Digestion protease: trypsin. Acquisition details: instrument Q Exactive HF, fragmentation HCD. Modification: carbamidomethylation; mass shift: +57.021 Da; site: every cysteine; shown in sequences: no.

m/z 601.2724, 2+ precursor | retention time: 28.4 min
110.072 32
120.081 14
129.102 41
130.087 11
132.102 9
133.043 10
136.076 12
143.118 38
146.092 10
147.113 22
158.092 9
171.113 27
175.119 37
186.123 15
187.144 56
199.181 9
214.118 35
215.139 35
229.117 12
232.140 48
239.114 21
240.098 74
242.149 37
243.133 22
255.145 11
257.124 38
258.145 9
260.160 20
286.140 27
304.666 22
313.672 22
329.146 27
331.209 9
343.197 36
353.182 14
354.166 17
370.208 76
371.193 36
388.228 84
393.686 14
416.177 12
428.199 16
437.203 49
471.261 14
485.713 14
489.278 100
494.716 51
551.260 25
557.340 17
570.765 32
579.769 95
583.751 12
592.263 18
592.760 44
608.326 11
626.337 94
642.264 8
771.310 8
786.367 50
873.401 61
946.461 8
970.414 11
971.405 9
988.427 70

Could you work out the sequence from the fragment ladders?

At charge 2+, a precursor m/z of 601.2724 gives a neutral mass of 1200.530 Da.

The y series goes from the C-terminus, and its starting value is water plus a proton (19.018):
y1 175.119: +156.101 = R
y2 232.140: +57.021 = G
y3 331.209: +99.069 = V
y4 388.228: +57.019 = G
y5 489.278: +101.050 = T
y6 626.337: +137.059 = H
y7 786.367: +160.030 = C(+57.02)
y8 873.401: +87.034 = S
y9 988.427: +115.026 = D
From the last y ion to the intact peptide (MH+): 213.11 = a gap that may be G + R, or N + V (this step gives no order)

b series, read from the N-terminus, beginning at a proton (1.007):
b2 214.118: +213.111 = a gap that may be G + R, or N + V (this step gives no order)
b3 329.146: +115.028 = D
b4 416.177: +87.031 = S

Reading, N- to C-terminus: <gap 213.111>DSCHTGVGR (unresolved stretches are given as masses).

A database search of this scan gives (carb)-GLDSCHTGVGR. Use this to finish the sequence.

213.111 Da is (carb)-GL, whose residues add up to 213.111.
Total: 1200.531 Da calculated, 1200.530 Da from the precursor.

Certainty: 0.90
Peak identities:
110.072,immonium H
133.043,immonium C(cam)
158.092,y1-NH3
175.119,y1
186.123,a2
214.118,b2
229.117,int. LD
232.140,y2
239.114,int. HT
258.145,int. TGV
304.666,y6-H2O++
313.672,y6++
329.146,b3
331.209,y3
388.228,y4
393.686,y7++
416.177,b4
428.199,y8-H2O++
437.203,y8++
489.278,y5
494.716,y9++
551.260,y10++
592.263,p-H2O++
592.760,p-NH3++
608.326,y6-H2O
626.337,y6
786.367,y7
873.401,y8
971.405,y9-NH3
988.427,y9